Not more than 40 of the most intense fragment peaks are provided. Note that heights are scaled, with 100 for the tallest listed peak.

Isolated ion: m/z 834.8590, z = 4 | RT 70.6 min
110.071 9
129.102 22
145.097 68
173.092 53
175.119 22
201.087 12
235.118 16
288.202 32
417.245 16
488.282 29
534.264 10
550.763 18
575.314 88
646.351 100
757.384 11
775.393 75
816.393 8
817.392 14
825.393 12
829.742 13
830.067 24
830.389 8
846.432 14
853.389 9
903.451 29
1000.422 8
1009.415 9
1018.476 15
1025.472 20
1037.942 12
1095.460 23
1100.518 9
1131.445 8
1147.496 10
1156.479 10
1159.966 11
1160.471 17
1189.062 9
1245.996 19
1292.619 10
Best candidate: TAMSTPHVAEPAENEHDEQDEN(+0.98)GAEASAELR (98%)
PTMs: deamidation on N22 | Theoretical neutral mass: 3335.4120 Da | Precursor error: -1.5 ppm | Matched intensity: 80% | Bond coverage: 15 of 30 | From protein: Moesin (Msn, P26041) | Residues: 465-495 | Taxon: Mus musculus | Precursor neutral mass: 3335.407 Da | Order taken from the database: T1-A2, M3-V8, A9-E10, P11-Q19
Fragment annotation: 175.119 [y1], 288.202 [y2], 417.245 [y3], 488.282 [y4], 575.314 [y5], 646.351 [y6], 775.393 [y7], 846.432 [y8], 903.451 [y9], 1018.476 [y10], 1156.479 [y21++], 173.092 [b2], 825.393 [b8], 1025.472 [b10], 1037.942 [b19++], 1095.460 [b20++], 1159.966 [b21++], 1245.996 [b23++], 757.384 [y7-H2O], 145.097 [a2], 201.087 [AE internal], 235.118 [PH internal], 534.264 [PHVAE internal], 110.071 [immonium H], 1160.471 [b21++ isotope]

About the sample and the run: Source species: Mus musculus. The study asks how changes in global protein synthesis rates alter protein degradation and dilution rates in mammalian cells. It combines live-cell imaging and modelling with label-free proteomics of mouse fibroblasts (NIH/3T3) and mouse embryonic stem cells (CGR8) treated with cycloheximide or DMSO vehicle. Protein cleavage by trypsin. The fragmentation method was HCD, and the measurements were made on Orbitrap Exploris 480.